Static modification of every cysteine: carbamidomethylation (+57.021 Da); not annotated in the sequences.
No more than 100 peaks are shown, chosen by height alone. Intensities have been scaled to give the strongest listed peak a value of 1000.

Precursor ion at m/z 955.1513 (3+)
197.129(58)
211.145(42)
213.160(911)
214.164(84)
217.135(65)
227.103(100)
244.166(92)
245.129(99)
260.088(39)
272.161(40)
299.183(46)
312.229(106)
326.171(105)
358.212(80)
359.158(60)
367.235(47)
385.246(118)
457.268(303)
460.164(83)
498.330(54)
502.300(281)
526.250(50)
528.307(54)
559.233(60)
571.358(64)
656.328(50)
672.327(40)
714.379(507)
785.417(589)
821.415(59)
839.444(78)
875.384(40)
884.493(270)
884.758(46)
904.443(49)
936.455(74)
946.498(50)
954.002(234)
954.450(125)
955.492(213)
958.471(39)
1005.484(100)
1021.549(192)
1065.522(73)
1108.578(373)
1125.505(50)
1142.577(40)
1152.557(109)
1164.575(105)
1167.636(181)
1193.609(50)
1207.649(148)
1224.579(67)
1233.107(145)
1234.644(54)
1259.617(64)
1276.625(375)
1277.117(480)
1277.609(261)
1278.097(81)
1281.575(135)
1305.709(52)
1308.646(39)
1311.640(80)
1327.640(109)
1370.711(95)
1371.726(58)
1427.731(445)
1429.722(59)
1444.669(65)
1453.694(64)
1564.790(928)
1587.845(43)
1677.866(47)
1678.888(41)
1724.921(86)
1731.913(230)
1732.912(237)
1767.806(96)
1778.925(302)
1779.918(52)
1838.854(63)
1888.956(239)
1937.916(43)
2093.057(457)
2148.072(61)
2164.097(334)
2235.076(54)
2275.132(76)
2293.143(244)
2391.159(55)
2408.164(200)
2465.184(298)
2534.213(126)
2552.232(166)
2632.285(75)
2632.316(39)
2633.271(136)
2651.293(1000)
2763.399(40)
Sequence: VIVSGDEAWQTIHGYVSHVAPDLVDR
Confidence: 0.99
Modifications: none
Calculated monoisotopic mass: 2862.4301 Da
Explained intensity: 67%
Bonds covered: 19 of 25
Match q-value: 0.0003
Residues whose order the peaks leave open: V1-I2, W9-Q10, P21-D22, L23-R26
Fragment annotation: 502.300 y4+ | 714.379 y6+ +PD | 785.417 y7+ +A | 884.493 y8+ +V | 1021.549 y9+ +H | 1108.578 y10+ +S | 1207.649 y11+ +V | 1370.711 y12+ +Y | 1427.731 y13+ +G | 1564.790 y14+ +H | 1677.866 y15+ +I | 839.444 y15++ | 1778.925 y16+ +T | 2093.057 y18+ +WQ | 2164.097 y19+ +A | 2293.143 y20+ +E | 2408.164 y21+ +D | 2465.184 y22+ +G | 1233.107 y22++ | 2552.232 y23+ +S | 1276.625 y23++ | 2651.293 y24+ +V | 213.160 b2+ +VI | 312.229 b3+ +V | 1888.956 y17-H2O+ | 2275.132 y20-H2O+ | 2391.159 y21-NH3+ | 1224.579 y22-NH3++ | 2534.213 y23-H2O+ | 2633.271 y24-H2O+ | 260.088 internal-SGD | 326.171 internal-PDL | 359.158 internal-VSGD | 214.164 b2+ M+1 | 1277.117 y23++ M+1 | 1277.609 y23++ M+2 | 1371.726 y12+ M+1 | 1779.918 y16+ M+1

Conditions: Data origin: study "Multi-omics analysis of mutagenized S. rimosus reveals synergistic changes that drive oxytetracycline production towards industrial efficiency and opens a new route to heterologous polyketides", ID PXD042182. The sample derives from Streptomyces rimosus subsp. rimosus. Conditions of this sample: material: cells. Protein cleavage by trypsin. Instrument | Q Exactive HF. These are deconvoluted peaks, so an ion of higher charge, the precursor included, can appear at its 1+ m/z.